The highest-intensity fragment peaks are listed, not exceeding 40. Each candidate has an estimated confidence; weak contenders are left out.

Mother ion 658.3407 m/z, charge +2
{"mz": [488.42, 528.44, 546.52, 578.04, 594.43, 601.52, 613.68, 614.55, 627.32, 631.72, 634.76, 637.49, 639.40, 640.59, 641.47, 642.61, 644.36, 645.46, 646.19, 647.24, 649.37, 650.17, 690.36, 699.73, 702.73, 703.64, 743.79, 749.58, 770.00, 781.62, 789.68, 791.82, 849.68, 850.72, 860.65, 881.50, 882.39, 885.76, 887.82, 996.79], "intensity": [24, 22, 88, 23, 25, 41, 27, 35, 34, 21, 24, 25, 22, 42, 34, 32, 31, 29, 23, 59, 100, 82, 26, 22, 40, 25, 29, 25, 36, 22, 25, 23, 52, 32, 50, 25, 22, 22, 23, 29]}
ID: N[Deamidated]GFFFGLTVANK
Certainty: less likely
Also possible: nothing close
Measured neutral mass: 1314.667 Da
Annotation: 614.55 is b5, 649.37 is precursor-18^2+, 702.73 is y7, 849.68 is y8, 850.72 is y8 M+1, 885.76 is b8, 996.79 is y9

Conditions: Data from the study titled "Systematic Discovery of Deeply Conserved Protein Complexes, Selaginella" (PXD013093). Organism of origin: Selaginella moellendorffii. The sample: run type: fraction series; material: green tissue; extract: native protein extract, size exclusion chromatography; fraction: SEC fraction 23. Protease for the digest: trypsin. Source instrument: Orbitrap Fusion Lumos. Fragments were measured at unit resolution, so match them within 0.5 m/z.